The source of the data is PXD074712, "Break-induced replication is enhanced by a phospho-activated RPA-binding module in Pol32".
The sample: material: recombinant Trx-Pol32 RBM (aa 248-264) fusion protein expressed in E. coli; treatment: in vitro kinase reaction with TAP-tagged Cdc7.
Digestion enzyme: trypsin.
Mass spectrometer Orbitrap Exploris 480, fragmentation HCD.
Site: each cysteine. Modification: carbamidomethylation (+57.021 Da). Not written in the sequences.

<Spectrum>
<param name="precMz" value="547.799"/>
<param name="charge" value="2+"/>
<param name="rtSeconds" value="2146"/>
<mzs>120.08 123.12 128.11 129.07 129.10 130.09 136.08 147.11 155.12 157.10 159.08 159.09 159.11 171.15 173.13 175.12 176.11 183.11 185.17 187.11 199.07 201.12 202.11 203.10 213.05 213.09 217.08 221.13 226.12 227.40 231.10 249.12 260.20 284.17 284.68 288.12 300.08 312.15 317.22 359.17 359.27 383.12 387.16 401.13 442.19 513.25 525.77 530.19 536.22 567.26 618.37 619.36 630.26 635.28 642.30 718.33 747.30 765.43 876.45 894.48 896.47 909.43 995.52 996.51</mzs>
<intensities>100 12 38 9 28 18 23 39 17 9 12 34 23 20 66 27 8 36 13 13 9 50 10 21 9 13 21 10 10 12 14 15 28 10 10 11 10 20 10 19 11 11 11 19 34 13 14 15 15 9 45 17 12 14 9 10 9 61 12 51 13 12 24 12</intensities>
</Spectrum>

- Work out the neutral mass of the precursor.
  It is 1093.583 Da, since (m/z − 1.00728) × 2 gives that value.

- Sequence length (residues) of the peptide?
  The peptide has 10 residues.

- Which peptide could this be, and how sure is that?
  VTEFGAMVIK 99%

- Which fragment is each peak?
  y1+ at 147.11, y2+ at 260.20, y3+ at 359.27, y6+ at 618.37, y7+ at 765.43, y8+ at 894.48, y9+ at 995.52, b2+ at 201.12, y1-H2O+ at 129.10, y1-NH3+ at 130.09, b2-H2O+ at 183.11, b3-H2O+ at 312.15, a2+ at 173.13, int(GA) at 129.07, int(TE-CO) at 203.10, int(TE-H2O) at 213.09, int(TE) at 231.10, int(GAMV) at 359.17, Imm-F at 120.08

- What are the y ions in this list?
  y1, y2, y3, y6, y7, y8 and y9.

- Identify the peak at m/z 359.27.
  The ion observed at m/z 359.27 is y3+. It represents the last 3 residues (VIK), charge 1+.

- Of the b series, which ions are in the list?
  b2.

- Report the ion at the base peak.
  The peak at m/z 120.08 comes from Imm-F, that is, the immonium ion of phenylalanine.